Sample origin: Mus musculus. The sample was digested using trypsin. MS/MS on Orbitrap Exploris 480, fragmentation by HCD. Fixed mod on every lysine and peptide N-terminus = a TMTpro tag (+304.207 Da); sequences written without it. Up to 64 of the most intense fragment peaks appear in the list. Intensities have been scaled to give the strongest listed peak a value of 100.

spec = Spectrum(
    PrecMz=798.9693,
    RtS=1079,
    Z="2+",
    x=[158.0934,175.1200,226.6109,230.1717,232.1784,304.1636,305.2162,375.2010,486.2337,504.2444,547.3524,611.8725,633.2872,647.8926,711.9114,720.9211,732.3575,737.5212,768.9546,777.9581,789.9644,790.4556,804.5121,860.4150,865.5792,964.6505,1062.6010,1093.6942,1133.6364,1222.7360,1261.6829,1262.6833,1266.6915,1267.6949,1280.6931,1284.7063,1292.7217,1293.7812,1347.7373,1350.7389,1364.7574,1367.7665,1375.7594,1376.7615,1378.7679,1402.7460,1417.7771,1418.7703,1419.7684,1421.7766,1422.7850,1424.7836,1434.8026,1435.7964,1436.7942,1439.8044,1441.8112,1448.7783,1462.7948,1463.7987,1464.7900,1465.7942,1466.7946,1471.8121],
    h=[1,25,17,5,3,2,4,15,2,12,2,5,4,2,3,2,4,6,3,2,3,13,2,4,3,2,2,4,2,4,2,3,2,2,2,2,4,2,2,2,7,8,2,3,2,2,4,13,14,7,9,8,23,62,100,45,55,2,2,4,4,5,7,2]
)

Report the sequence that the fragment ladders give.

Precursor at m/z 798.9693 and 2+, hence neutral mass 1595.924 Da.

y ladder as read from the C-terminus, with water plus a proton (19.018) as the base:
y1 175.1200: +156.1022 = R
y2 304.1636: +129.0436 = E
y3 375.2010: +71.0374 = A
y4 504.2444: +129.0434 = E
y5 633.2872: +129.0428 = E
y6 732.3575: +99.0703 = V
y7 860.4150: +128.0575 = Q
Going from the last y ion to the whole peptide (MH+): 736.52 = K(+304.21) with the terminal +304.21

The b-ion series, read from the N-terminus, with a start of 1.007 (one proton):
b1 737.5212: +736.5139 = K(+304.21) with the terminal +304.21
b2 865.5792: +128.0580 = Q
b3 964.6505: +99.0713 = V
b4 1093.6942: +129.0437 = E
b5 1222.7360: +129.0418 = E
b6 1293.7812: +71.0452 = A
Step from the last b ion to MH+ less water: 285.14 = a gap that fits E + R, or V + W (order open)

With a calculated mass of 1595.913 Da, KQVEEAER is the matched peptide.

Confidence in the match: 0.99
Peak labels: 158.0934 (y1-NH3); 175.1200 (y1); 304.1636 (y2); 305.2162 (tag ion); 375.2010 (y3); 486.2337 (y4-H2O); 504.2444 (y4); 547.3524 (b4(2+)); 611.8725 (b5(2+)); 633.2872 (y5); 711.9114 (b7(2+)); 732.3575 (y6); 737.5212 (b1); 789.9644 (parent-H2O(2+)); 790.4556 (parent-NH3(2+)); 860.4150 (y7); 865.5792 (b2); 964.6505 (b3); 1093.6942 (b4); 1222.7360 (b5); 1293.7812 (b6)